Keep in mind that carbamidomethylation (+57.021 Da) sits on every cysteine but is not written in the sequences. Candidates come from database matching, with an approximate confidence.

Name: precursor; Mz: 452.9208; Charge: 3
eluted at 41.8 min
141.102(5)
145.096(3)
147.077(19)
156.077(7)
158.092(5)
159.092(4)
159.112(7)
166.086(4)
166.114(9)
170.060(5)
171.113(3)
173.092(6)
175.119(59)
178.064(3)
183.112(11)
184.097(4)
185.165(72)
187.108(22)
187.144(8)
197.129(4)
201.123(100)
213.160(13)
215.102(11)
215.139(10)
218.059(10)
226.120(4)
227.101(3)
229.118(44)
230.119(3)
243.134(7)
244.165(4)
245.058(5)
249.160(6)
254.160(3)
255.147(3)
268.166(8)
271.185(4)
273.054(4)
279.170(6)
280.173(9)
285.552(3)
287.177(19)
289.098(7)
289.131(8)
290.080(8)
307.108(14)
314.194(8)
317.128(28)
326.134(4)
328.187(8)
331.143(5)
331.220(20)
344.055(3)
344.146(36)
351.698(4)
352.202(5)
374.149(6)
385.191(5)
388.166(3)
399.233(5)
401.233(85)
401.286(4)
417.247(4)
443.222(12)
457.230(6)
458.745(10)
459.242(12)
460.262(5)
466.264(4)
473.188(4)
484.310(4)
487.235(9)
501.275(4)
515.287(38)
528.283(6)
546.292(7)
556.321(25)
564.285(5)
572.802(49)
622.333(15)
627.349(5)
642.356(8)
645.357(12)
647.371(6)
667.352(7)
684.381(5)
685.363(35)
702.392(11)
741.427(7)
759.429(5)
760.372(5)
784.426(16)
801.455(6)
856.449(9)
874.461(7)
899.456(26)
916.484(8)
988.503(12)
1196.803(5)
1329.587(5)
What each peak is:
175.12 → y1
331.22 → y2
166.11 → y2^2+
460.26 → y3
287.18 → y4^2+
702.39 → y5
351.70 → y5^2+
801.46 → y6
401.23 → y6^2+
916.48 → y7
458.75 → y7^2+
515.29 → y8^2+
572.80 → y9^2+
622.33 → y10^2+
213.16 → b2
328.19 → b3
158.09 → y1-NH3
314.19 → y2-NH3
556.32 → y4-NH3
684.38 → y5-H2O
685.36 → y5-NH3
784.43 → y6-NH3
899.46 → y7-NH3
564.29 → y9-NH3^2+
185.17 → a2
187.11 → int(VD-CO)
201.12 → int(DL-CO)
215.10 → int(VD)
215.14 → int(EL-CO)
229.12 → int(DL)
243.13 → int(EL)
344.15 → int(DLD)
399.23 → int(LER)
457.23 → int(LDVE)
Peptide matches:
#1 LVDLDVELERR (confidence 0.99)
Modified residues: none; Error: -0.2 ppm; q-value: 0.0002; Source protein: Pentafunctional AROM polypeptide (MMYC01_210504, A0A175VQK6); Location: 887-897; Observed mass: 1355.741 Da; Specificity: one end was not made by the enzyme; Order not fixed by the main ion series: none

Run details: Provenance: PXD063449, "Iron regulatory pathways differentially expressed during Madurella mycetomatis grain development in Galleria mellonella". Sample from Madurella mycetomatis. Sample conditions: strain: MM55; material: mycelia; treatment: iron limitation; time: 7 days; medium: iron-deplete yeast nitrogen base with glucose and glutamine, pH 6.5; extract: SDS lysate, FASP tryptic digest. The peptides come from proteins digested with trypsin. Run on Q Exactive, fragmented with HCD.